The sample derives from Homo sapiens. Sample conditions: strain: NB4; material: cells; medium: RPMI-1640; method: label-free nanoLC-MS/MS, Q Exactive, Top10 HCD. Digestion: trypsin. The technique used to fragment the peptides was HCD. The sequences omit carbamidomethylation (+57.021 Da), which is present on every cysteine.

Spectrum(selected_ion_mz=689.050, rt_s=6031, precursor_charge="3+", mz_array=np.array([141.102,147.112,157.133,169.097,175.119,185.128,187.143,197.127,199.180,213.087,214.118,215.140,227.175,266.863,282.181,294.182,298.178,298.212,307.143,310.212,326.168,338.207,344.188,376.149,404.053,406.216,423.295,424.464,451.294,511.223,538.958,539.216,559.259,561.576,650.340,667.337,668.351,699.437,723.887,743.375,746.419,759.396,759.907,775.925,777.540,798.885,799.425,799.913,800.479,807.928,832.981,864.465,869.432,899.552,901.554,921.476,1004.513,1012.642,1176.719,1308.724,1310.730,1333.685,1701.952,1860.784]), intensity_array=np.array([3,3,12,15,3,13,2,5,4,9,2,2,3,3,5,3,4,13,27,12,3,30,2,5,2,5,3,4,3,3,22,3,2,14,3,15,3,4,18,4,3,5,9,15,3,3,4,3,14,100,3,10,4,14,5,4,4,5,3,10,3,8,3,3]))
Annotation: [(147.112, "y1"), (307.143, "y2"), (406.216, "y3"), (746.419, "y6"), (1004.513, "y8"), (1333.685, "y12"), (667.337, "y12++"), (723.887, "y13++"), (759.396, "y14++"), (807.928, "y15++"), (864.465, "y16++"), (338.207, "b3"), (451.294, "b4"), (799.425, "y15-NH3++"), (197.127, "a2"), (310.212, "a3"), (423.295, "a4"), (141.102, "PA-CO internal"), (157.133, "AL-CO internal"), (169.097, "PA internal"), (185.128, "AL internal"), (199.180, "LI-CO internal"), (227.175, "LI internal"), (282.181, "LPA internal")]
Sequences that fit:
1) (pyro)-QLILPALGSGKEELNLVCK | almost certain, 99%
PTMs: cyclisation to pyroglutamate on the N-terminus; Formula: C92H157N23O28S; Calculated monoisotopic mass: 2064.1289 Da; Protein match: Pseudouridylate synthase RPUSD4, mitochondrial (RPUSD4, Q96CM3); Protein positions: 326-344; Organism: Homo sapiens; Stretches of unproven order: Q1-I3, G8-K11, L14-L16